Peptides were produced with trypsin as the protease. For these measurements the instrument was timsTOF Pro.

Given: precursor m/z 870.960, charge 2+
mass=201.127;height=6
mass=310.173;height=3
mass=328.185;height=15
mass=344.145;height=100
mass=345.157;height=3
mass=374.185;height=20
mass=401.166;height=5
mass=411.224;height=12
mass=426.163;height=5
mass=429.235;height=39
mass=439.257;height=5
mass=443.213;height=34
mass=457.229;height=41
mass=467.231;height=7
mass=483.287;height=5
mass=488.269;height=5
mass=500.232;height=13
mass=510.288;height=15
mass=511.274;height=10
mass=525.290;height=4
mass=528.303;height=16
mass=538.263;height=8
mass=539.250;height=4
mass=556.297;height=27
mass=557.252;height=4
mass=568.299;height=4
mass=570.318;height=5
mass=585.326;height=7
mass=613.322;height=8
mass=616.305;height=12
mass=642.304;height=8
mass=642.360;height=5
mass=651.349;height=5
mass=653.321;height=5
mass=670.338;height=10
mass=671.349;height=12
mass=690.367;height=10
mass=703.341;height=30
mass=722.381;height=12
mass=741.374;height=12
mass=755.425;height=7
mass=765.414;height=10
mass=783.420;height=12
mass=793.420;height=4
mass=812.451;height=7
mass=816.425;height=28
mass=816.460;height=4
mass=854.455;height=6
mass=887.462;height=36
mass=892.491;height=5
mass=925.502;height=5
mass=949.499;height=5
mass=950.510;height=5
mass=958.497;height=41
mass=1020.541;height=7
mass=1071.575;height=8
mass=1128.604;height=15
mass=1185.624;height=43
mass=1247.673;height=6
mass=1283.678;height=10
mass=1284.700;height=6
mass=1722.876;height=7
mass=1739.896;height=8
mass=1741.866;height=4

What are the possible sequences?
IDDLVGGLAALSELHAF
Reliability: near certain, 99%

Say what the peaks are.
{"201.13": "a2", "328.19": "internal DLV", "344.15": "b3", "374.19": "y3", "429.24": "a4", "443.21": "internal DDLV", "457.23": "b4", "528.30": "a5", "556.30": "b5", "585.33": "a6", "613.32": "b6", "616.31": "y5", "670.34": "b7", "703.34": "y6", "755.43": "a8", "765.41": "b8-H2O", "783.42": "b8", "816.43": "y7", "854.46": "b9", "887.46": "y8", "925.50": "b10", "958.50": "y9", "1071.58": "y10", "1128.60": "y11", "1185.62": "y12", "1284.70": "y13"}